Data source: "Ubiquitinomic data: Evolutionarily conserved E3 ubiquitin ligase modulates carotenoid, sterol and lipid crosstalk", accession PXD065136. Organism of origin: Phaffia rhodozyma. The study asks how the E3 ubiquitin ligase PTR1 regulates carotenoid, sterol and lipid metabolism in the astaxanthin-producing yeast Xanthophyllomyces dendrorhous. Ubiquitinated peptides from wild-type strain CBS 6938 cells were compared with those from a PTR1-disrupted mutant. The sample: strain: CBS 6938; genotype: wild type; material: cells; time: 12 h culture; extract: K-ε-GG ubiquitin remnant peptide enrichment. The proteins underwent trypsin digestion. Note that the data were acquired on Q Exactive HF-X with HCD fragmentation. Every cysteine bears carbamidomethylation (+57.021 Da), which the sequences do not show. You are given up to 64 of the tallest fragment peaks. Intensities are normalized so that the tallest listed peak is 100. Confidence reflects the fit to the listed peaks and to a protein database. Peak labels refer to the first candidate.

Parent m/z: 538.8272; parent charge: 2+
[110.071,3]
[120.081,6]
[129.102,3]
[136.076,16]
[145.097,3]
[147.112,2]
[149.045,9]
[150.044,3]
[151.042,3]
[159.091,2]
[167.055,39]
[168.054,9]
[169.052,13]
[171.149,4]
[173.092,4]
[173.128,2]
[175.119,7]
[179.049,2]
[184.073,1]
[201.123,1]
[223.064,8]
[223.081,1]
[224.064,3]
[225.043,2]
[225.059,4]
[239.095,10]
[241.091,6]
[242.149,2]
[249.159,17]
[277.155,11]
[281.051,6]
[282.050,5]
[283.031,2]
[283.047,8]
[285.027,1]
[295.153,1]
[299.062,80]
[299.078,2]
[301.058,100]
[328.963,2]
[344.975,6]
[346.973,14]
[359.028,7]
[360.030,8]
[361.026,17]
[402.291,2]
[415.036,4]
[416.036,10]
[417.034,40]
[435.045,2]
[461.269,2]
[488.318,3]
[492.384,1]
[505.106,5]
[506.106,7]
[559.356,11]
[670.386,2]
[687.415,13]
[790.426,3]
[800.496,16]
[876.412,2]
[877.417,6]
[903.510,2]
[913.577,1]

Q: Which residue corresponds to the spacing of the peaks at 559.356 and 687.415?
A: Observed 128.059, residue mass 128.059, matched to glutamine (Q).

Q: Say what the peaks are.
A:
Imm-Y	136.076
y(1)	175.119
a(2)	249.159
b(2)	277.155
y(4)	488.318
y(5)	559.356
y(6)-NH3	670.386
y(6)	687.415
y(7)	800.496
y(8)	913.577

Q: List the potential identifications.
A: YLIQATIVR (confident)